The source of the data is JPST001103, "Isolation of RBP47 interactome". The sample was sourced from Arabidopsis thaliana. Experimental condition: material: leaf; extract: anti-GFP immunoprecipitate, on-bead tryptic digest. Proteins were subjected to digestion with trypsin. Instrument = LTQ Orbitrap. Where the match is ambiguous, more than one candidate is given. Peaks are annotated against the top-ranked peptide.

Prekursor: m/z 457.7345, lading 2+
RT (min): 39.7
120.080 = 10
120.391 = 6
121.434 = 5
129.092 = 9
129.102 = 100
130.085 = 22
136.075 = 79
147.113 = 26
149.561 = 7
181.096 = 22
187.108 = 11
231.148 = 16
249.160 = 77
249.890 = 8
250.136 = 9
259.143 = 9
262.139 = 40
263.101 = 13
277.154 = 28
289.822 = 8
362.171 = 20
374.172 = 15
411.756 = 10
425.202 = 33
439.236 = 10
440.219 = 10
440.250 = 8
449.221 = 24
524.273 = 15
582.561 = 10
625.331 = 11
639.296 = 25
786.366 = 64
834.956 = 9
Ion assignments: 147.113 (y1), 262.139 (y2), 425.202 (y3), 524.273 (y4), 639.296 (y5), 786.366 (y6), 129.102 (y1-H2O), 130.085 (y1-NH3), 259.143 (b2-NH3), 374.172 (b3-NH3), 449.221 (parent-NH3(2+)), 263.101 (internal FD), 362.171 (internal FDV), 120.080 (immonium F), 136.075 (immonium Y)
First choice: KFDVYDK
Probability: 0.99
Modifications: none
Calculated monoisotopic mass: 913.4545 Da
Intensity explained: 64%
Precursor neutral mass: 913.454 Da